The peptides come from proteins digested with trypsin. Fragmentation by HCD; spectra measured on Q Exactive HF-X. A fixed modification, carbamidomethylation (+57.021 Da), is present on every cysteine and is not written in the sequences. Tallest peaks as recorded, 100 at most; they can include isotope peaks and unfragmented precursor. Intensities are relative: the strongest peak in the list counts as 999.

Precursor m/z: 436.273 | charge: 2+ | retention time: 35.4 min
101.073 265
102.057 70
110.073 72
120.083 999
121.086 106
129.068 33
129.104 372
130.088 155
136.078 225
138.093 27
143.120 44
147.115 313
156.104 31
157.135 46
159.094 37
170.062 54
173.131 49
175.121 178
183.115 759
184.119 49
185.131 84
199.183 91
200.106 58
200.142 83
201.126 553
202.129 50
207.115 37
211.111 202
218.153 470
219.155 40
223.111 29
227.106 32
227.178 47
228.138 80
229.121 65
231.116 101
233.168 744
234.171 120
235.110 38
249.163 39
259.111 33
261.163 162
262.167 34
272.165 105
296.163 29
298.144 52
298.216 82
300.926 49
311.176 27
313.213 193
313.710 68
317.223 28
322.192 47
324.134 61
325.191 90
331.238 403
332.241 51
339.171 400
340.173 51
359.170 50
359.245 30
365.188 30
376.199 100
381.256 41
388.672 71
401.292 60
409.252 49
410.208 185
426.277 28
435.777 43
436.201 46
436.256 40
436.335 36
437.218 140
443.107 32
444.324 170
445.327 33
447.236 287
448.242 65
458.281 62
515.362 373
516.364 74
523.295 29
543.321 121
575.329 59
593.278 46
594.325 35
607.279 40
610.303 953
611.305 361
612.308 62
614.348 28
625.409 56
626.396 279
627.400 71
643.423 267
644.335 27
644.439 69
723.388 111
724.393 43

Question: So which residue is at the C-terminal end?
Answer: K (lysine).

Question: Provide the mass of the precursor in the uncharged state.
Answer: Mass (neutral) 870.531 Da, computed as (m/z − 1.00728) × 2.

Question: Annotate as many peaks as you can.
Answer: Imm-Q = 101.073; a1 = 102.057; y1-H2O = 129.104; y1-NH3 = 130.088; y1 = 147.115; y2-H2O = 200.142; a2 = 201.126; a2 13C = 202.129; b2-H2O = 211.111; y2 = 218.153; y2 13C = 219.155; b2 = 229.121; int. AII = 298.216; y3 = 331.238; y3 13C = 332.241; b3-H2O = 339.171; b3-H2O 13C = 340.173; b4-H2O = 410.208; int. QAII = 426.277; y4 = 444.324; y4 13C = 445.327; y5 = 515.362; y5 13C = 516.364; b5-H2O = 523.295; y6-NH3 = 626.396; y6-NH3 13C = 627.400; y6 = 643.423

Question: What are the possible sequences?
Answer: EVQAIIAK 99%

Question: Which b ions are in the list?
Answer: b2.

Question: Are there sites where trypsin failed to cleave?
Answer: No site was missed.